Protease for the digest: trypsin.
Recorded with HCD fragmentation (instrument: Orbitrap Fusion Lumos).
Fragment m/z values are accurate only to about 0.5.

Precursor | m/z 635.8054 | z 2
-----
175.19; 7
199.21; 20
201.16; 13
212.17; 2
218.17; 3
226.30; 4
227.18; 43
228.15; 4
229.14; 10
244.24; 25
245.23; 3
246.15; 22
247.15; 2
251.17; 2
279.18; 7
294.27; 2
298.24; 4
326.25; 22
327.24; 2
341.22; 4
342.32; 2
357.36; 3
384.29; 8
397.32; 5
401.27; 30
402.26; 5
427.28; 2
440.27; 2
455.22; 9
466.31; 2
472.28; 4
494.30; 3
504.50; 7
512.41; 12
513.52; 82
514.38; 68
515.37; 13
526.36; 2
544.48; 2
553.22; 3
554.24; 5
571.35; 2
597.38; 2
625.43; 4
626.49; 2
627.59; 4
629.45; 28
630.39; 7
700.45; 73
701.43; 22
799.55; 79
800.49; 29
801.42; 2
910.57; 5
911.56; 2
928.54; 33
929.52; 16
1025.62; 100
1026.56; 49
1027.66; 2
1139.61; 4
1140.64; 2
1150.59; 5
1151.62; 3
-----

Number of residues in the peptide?
A total of 11 residues.

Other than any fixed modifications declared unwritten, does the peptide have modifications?
None to report.

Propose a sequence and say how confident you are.
MNPEVADIPER (confident)

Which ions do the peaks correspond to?
m/z 175.19: y1
m/z 218.17: a2
m/z 229.14: b2-NH3
m/z 246.15: b2
m/z 326.25: b3-NH3
m/z 384.29: y3-NH3
m/z 401.27: y3
m/z 402.26: y3 13C
m/z 455.22: b4-NH3
m/z 472.28: b4
m/z 513.52: y9^2
m/z 514.38: y4
m/z 515.37: y4 13C
m/z 553.22: b5-H2O
m/z 554.24: b5-NH3
m/z 571.35: b5
m/z 625.43: b6-NH3
m/z 626.49: b6-NH3 13C
m/z 629.45: y5
m/z 630.39: y5 13C
m/z 700.45: y6
m/z 701.43: y6 13C
m/z 799.55: y7
m/z 800.49: y7 13C
m/z 910.57: y8-H2O
m/z 928.54: y8
m/z 929.52: y8 13C
m/z 1025.62: y9
m/z 1026.56: y9 13C
m/z 1139.61: y10
m/z 1140.64: y10 13C

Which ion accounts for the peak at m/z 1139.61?
You are looking at y10 at m/z 1139.61, which corresponds to the last 10 residues (NPEVADIPER), charge 1+.

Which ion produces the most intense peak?
Assignment for m/z 1025.62: y9, i.e. the last 9 residues (PEVADIPER), charge 1+.